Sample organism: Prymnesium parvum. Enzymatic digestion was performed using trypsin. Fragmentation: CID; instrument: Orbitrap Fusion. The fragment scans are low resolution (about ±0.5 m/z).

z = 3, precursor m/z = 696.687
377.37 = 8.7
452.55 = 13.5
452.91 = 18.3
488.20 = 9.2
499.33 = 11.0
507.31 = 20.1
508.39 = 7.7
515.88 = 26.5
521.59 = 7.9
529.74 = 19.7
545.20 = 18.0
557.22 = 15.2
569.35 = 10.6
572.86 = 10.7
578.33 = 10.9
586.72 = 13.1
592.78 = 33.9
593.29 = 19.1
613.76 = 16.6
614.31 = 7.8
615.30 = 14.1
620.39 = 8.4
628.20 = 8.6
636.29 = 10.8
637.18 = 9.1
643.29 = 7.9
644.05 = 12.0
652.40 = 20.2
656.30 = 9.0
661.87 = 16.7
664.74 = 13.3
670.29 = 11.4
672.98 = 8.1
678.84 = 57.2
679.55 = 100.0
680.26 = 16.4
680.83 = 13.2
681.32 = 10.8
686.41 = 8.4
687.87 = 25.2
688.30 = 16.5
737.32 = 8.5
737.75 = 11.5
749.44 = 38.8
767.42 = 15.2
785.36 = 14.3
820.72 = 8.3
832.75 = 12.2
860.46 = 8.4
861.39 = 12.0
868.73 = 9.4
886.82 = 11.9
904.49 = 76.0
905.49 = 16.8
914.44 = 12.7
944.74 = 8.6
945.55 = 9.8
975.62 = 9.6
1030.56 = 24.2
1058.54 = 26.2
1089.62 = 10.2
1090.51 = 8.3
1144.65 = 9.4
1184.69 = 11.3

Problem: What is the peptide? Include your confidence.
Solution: LSTALEAVTINAPDWETTR
P(correct): 0.99

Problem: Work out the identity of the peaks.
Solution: 377.37 is y3 +TTR | 904.49 is y7 | 452.91 is y7++ | 1089.62 is y9 +NA | 545.20 is y9++ | 652.40 is y11++ +TI | 737.32 is y13++ +AV | 944.74 is y17++ | 615.30 is b6 | 686.41 is b7 +A | 785.36 is b8 +V | 557.22 is b11++ +TIN | 1184.69 is b12 +A | 592.78 is b12++ | 643.29 is y11-H2O++ | 767.42 is b8-H2O | 488.20 is y4-H2O or y8++ | 905.49 is y7 13C | 1090.51 is y9 13C

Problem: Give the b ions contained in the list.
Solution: b6, b7, b8, b11 and b12.